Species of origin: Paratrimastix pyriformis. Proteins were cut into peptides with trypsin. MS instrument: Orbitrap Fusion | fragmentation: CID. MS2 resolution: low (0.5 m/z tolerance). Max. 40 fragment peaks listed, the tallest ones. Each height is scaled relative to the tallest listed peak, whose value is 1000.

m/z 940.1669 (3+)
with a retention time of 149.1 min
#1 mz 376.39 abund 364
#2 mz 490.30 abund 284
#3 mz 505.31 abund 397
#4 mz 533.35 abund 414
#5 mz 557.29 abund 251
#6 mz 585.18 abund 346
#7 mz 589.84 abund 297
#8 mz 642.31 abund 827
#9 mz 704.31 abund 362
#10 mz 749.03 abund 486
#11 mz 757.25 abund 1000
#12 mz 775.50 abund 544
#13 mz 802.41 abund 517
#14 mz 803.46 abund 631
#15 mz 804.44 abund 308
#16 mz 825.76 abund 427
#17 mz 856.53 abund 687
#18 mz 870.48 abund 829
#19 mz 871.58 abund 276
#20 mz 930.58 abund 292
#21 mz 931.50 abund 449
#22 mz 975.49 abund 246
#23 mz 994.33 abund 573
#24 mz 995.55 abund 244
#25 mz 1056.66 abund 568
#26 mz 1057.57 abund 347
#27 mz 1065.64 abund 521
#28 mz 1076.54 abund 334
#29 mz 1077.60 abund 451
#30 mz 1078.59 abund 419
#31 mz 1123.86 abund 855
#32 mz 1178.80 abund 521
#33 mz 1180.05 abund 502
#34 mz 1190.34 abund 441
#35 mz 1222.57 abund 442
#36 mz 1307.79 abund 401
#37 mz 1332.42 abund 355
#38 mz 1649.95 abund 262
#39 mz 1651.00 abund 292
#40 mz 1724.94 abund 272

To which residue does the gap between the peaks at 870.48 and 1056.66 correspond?
Measured gap 186.18 versus residue mass 186.08: a match to tryptophan (W).

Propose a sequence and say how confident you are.
(+229.16)-FLSQTGMAIELNDLWIDHEK(+229.16)
Reliability: very high
Lower-ranked matches: none found

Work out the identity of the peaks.
757.25 → y(4)
870.48 → y(5)
642.31 → y(3)
1056.66 → y(6)
1065.64 → b(8)
1178.80 → b(9)
1222.57 → b(19)^2
825.76 → b(13)^2
1307.79 → b(10)
505.31 → y(2)
376.39 → y(1)
589.84 → b(9)^2
1651.00 → b(13) isotope
490.30 → b(2)
871.58 → y(5) isotope
1649.95 → b(13)
975.49 → b(15)^2

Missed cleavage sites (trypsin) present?
No site was missed.

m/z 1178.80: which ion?
m/z 1178.80 is identified as b(9), representing the first 9 residues (FLSQTGMAI), charge 1+.

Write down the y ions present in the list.
y1, y2, y3, y4, y5 and y6.